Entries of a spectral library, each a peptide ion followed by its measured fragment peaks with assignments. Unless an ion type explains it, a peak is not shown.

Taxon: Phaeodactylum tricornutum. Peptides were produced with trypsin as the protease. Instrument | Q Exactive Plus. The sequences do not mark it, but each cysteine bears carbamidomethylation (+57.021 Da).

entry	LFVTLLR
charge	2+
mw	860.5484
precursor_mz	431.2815
72.0811,29 <Imm-V>;
74.0603,2 <Imm-T>;
86.0966,100 <Imm-L/I>;
112.0870,1 <Imm-R-NH3>;
120.0804,70 <Imm-F>;
158.0917,4 <y1-NH3>;
173.1272,1 <int VT-CO>;
175.1180,23 <y1>;
187.1428,2 <int TL-CO>;
201.1229,3 <int VT>;
215.1377,3 <int TL>;
227.1732,1 <int LL>;
233.1637,55 <a2>;
261.1585,21 <b2>;
271.1750,8 <y2-NH3>;
288.2017,4 <y2>;
384.2583,3 <y3-NH3>;
401.2847,7 <y3>;
502.3317,30 <y4>;
583.3871,2 <y5-H2O>;
584.3773,1 <y5-NH3>;
601.3992,57 <y5>;
748.4676,14 <y6>
Posterior probability: 99%

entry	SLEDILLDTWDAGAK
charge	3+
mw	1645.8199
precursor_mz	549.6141
129.1019,22 <y1-H2O>;
130.0855,7 <y1-NH3>;
147.1122,10 <y1>;
159.0907,26 <Imm-W>;
173.1277,100 <a2>;
183.1116,5 <b2-H2O>;
189.0866,7 <int DT-CO>;
199.1796,9 <int IL-CO>;
201.1223,55 <b2>;
217.0813,7 <int DT>;
218.1476,6 <y2>;
227.0657,6 <int ED-H2O>;
227.1763,7 <int IL>;
229.1177,22 <int DI>;
244.0921,6 <int DAG>;
245.0777,32 <int ED>;
275.1705,19 <y3>;
312.1553,6 <b3-H2O>;
330.1646,7 <b3>;
342.2026,5 <int DIL>;
346.2073,49 <y4>;
358.1594,19 <int LED>;
427.1806,9 <b4-H2O>;
445.1914,40 <b4>;
461.2352,37 <y5>;
530.2814,9 <a5>;
540.2640,10 <b5-H2O>;
558.2739,19 <b5>;
647.3164,32 <y6>;
748.3583,31 <y7>;
845.3734,19 <y8-H2O>;
863.3866,34 <y8>;
958.4568,7 <y9-H2O>;
976.4628,9 <y9>;
1071.5352,6 <y10-H2O>
Posterior probability: 99%